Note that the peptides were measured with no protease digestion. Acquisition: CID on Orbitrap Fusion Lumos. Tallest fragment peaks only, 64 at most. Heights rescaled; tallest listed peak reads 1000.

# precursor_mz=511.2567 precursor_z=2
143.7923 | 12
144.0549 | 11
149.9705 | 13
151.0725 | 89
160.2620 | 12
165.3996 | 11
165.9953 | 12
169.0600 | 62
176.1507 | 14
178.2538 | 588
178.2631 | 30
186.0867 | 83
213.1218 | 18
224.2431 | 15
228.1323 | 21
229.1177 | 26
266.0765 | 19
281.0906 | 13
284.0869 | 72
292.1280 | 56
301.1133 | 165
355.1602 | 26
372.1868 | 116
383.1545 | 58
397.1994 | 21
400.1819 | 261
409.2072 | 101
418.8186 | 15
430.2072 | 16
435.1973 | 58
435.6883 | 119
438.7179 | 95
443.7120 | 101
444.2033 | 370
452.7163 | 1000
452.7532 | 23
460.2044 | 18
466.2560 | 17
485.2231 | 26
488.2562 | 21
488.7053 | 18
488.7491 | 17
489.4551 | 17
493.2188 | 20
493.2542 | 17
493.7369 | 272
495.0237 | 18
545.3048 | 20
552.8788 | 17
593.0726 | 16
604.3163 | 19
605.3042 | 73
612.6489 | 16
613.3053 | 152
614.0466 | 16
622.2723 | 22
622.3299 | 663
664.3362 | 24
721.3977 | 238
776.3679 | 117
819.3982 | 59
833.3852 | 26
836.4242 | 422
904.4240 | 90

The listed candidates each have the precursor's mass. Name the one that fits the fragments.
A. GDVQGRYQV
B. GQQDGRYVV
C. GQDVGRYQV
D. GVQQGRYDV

Choose C, GQDVGRYQV. For the b and y ions, the match counts are 7 for A, 4 for B, 11 for C and 2 for D.

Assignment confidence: 99%
Marked peaks: 452.7163 (b(8)++), 622.3299 (y(5)), 836.4242 (y(7)), 444.2033 (b(8)-NH3++), 400.1819 (b(4)), 721.3977 (y(6)), 301.1133 (b(3)), 613.3053 (b(6)), 776.3679 (b(7)), 372.1868 (a(4)), 409.2072 (y(3)), 443.7120 (b(8)-H2O++), 904.4240 (b(8)), 186.0867 (b(2)), 605.3042 (y(5)-NH3), 284.0869 (b(3)-NH3), 169.0600 (b(2)-NH3), 819.3982 (y(7)-NH3), 383.1545 (b(4)-NH3), 292.1280 (internal YQ), 229.1177 (y(2)-NH3), 228.1323 (y(2)-H2O)